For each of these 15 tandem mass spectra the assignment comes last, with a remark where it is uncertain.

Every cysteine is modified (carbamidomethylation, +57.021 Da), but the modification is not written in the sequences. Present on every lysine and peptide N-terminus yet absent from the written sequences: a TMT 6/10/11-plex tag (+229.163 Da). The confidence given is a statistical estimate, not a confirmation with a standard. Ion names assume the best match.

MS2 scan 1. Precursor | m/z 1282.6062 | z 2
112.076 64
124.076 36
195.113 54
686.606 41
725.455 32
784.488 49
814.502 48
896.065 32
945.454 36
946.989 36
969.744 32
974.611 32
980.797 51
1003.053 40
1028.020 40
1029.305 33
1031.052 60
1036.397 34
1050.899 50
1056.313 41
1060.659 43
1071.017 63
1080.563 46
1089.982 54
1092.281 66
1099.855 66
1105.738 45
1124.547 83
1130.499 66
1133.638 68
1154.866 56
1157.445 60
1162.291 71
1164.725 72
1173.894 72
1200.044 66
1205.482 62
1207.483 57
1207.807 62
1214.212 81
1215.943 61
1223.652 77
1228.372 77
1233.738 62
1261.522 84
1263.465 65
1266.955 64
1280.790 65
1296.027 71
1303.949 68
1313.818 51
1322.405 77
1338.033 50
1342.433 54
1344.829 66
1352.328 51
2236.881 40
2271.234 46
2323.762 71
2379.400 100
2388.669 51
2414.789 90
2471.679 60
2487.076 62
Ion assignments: none
Sequences that fit: unassigned

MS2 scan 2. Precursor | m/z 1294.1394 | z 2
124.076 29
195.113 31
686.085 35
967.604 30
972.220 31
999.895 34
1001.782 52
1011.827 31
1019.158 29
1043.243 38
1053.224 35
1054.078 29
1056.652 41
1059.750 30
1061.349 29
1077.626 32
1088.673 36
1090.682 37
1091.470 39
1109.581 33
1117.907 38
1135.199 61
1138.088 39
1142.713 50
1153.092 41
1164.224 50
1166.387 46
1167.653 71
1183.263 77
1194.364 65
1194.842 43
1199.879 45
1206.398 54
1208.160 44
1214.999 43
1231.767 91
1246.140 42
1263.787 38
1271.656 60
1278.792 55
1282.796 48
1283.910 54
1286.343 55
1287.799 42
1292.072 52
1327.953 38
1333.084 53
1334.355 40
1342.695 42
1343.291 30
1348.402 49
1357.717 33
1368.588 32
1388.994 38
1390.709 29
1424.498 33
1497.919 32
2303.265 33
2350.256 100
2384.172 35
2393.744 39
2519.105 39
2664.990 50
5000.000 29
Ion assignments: none
Sequences that fit: no reliable match

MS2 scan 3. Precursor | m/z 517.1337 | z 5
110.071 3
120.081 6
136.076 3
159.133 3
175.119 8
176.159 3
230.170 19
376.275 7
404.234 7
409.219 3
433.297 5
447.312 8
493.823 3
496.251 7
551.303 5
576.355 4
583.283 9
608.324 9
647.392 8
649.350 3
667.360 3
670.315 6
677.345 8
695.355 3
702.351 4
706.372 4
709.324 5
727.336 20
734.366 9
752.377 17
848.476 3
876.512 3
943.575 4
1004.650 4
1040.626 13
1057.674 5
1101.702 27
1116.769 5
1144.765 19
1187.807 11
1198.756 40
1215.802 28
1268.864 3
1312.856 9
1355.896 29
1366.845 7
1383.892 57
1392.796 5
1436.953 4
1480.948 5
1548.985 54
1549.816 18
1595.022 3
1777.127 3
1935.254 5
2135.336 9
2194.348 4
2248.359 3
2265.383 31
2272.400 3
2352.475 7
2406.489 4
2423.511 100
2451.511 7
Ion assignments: none
Sequences that fit: not identified

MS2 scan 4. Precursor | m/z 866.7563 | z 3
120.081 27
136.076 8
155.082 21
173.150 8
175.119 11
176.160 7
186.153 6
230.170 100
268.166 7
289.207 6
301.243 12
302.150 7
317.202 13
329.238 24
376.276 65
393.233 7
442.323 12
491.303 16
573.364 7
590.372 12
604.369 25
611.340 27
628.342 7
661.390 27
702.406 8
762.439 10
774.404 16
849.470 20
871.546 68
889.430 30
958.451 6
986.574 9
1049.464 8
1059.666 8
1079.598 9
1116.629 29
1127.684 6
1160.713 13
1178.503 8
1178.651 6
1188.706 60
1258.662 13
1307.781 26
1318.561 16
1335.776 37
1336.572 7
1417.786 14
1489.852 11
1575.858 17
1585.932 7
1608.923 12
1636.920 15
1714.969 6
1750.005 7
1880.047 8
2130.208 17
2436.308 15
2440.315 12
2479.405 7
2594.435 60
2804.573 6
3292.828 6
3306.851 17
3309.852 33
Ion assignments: none
Sequences that fit: unknown

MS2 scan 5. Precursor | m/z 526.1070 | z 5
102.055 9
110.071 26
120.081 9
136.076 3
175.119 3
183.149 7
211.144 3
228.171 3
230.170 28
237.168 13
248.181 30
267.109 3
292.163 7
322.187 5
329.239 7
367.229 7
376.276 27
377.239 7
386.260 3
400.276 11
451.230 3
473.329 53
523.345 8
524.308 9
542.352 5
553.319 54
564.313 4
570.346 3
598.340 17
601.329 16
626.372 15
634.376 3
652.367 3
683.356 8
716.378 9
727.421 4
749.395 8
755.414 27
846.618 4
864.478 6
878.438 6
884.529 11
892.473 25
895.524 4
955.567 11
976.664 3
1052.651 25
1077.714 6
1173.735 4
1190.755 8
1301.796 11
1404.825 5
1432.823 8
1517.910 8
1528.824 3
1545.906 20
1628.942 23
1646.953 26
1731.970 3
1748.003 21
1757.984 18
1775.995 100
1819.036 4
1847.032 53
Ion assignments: none
Sequences that fit: unidentified

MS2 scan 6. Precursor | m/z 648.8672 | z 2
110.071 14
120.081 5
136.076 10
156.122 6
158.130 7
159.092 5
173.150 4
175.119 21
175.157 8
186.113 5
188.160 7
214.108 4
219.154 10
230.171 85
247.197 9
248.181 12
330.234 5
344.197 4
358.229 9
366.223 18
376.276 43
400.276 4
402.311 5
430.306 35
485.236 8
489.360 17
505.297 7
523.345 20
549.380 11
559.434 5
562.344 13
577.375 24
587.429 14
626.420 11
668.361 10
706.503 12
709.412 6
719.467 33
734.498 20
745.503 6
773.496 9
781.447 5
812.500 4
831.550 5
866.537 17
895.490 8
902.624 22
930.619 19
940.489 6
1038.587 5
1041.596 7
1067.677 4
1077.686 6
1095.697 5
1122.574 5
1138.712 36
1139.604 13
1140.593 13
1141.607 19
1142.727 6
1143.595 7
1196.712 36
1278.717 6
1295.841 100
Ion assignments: none
Sequences that fit: no confident match

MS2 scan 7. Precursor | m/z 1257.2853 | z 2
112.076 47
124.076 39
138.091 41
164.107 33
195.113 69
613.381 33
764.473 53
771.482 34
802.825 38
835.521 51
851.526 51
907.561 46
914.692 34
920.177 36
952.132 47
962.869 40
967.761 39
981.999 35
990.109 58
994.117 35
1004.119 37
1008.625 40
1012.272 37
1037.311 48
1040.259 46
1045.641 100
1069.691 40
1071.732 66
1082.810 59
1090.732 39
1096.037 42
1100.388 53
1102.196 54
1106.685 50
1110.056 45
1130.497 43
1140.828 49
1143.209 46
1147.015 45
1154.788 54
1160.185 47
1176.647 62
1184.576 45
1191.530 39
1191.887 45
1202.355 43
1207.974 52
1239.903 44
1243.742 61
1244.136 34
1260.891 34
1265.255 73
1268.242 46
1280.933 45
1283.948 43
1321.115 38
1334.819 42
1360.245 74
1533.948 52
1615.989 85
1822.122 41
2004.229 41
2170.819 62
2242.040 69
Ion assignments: none
Sequences that fit: unidentified

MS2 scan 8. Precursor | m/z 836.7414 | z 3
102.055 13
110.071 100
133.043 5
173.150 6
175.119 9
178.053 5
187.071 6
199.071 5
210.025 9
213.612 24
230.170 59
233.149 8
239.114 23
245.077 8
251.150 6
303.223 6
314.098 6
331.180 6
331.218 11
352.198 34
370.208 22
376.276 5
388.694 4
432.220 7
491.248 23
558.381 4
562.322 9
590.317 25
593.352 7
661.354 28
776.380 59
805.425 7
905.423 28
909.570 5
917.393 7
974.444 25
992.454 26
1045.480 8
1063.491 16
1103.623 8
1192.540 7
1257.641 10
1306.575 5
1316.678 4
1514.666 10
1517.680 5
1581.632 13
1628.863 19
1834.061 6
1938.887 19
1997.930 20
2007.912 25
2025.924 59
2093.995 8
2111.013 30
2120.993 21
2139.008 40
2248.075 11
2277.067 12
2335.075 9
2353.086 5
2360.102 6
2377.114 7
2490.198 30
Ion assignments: none
Sequences that fit: no confident match

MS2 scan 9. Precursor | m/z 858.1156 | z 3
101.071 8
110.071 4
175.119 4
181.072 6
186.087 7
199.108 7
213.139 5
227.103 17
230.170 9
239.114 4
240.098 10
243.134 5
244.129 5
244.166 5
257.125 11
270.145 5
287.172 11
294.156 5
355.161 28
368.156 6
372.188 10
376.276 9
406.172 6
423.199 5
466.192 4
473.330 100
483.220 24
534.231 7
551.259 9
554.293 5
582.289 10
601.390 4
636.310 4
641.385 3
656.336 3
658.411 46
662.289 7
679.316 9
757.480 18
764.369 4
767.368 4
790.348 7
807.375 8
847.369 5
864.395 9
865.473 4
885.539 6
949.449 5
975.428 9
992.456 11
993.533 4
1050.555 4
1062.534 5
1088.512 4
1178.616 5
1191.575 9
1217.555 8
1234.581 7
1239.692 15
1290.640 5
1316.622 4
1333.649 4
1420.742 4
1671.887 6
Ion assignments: none
Sequences that fit: no confident match

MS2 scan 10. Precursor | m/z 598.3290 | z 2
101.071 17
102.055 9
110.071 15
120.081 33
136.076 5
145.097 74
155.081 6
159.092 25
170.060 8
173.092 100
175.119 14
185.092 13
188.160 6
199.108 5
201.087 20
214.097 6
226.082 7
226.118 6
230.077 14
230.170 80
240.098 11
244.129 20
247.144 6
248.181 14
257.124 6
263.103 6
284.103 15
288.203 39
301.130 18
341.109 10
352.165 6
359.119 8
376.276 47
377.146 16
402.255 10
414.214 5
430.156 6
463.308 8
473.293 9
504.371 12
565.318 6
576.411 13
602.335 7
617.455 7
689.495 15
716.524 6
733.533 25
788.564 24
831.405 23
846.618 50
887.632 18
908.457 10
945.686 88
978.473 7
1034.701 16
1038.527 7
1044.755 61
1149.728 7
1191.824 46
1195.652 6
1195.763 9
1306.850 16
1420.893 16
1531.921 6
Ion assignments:
136.08 → imm Y
175.12 → y1
230.17 → intact tag
288.20 → y2
402.26 → b2
565.32 → b3
908.46 → b6
1195.65 → precursor
Sequences that fit:
* ATYLDDLR (prob. 0.40)

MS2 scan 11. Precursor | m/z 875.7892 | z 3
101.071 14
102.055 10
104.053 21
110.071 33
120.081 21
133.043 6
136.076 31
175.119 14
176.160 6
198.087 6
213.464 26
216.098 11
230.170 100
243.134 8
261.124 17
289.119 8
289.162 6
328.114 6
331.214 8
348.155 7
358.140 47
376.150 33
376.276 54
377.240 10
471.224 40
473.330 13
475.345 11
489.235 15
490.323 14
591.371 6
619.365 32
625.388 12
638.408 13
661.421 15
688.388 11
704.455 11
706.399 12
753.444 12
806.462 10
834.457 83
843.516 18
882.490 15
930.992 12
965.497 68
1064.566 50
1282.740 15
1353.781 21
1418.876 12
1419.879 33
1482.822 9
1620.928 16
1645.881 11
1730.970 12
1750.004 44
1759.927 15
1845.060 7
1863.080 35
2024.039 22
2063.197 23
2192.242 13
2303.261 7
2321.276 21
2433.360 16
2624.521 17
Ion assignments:
102.06 → imm E
104.05 → imm M
230.17 → intact tag
376.28 → y1
489.24 → y6-NH3++
619.37 → y3
Sequences that fit:
* IEGETGEKVETDMENEK (prob. 0.35)

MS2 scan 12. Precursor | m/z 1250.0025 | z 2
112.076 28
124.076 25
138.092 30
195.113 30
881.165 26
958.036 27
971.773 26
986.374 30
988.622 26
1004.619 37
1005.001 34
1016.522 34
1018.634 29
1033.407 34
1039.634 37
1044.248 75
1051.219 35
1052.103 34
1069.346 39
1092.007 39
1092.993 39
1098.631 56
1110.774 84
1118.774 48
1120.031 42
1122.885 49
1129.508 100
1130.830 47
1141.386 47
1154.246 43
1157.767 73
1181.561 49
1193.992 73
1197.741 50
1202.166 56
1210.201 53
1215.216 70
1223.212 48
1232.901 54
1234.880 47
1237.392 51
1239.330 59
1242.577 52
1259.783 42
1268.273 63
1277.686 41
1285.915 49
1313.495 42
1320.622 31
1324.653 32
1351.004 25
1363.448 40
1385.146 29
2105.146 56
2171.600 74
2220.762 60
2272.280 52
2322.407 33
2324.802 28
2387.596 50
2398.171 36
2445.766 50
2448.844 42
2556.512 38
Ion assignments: none
Sequences that fit: no peptide assigned

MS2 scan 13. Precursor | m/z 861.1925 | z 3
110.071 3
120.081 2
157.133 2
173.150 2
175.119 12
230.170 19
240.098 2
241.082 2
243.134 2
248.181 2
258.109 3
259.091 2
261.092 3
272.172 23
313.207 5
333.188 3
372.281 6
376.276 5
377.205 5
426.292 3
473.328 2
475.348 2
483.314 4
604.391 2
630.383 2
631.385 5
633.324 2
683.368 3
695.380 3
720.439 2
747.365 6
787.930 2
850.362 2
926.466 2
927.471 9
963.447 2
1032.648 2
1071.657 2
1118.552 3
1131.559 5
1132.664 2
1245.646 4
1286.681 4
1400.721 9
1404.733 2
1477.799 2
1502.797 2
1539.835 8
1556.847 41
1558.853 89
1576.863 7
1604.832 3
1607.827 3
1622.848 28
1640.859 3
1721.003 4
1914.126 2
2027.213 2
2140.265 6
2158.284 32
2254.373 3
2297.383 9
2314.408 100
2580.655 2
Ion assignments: none
Sequences that fit: none found

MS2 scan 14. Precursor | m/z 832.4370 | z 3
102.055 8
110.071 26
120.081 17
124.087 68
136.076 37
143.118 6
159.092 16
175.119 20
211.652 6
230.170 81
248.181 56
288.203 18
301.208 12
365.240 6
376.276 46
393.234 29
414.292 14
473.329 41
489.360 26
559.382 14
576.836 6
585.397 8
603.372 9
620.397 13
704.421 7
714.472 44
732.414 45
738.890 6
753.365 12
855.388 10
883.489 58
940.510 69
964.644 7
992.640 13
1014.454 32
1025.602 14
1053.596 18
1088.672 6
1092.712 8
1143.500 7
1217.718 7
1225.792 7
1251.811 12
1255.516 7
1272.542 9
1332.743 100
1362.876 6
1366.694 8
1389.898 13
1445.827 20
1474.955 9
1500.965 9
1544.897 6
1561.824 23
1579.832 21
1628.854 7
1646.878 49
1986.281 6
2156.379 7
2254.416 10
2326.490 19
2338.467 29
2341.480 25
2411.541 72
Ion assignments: none
Sequences that fit: not identified

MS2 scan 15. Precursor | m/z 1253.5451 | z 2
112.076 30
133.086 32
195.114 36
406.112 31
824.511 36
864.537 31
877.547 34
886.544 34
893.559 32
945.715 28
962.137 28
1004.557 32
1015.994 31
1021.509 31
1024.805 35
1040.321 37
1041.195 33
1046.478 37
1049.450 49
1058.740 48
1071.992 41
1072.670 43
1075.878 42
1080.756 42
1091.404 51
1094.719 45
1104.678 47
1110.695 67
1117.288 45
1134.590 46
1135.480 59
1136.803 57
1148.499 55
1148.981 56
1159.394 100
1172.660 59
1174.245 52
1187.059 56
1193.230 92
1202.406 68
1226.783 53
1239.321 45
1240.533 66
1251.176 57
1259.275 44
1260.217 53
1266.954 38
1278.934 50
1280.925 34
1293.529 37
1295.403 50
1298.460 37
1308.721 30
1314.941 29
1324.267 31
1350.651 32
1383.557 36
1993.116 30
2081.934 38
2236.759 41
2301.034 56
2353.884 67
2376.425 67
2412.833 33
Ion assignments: none
Sequences that fit:
* DEENHEESESLQEDM[Oxidation]LGNR (prob. 0.60)

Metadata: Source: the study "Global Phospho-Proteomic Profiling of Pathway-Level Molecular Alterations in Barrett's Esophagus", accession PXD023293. Species sampled: Homo sapiens. Proteolysis was carried out with trypsin. Which instrument? Q Exactive HF-X. Fragment peaks have been charge-reduced to 1+ wherever their charge could be determined.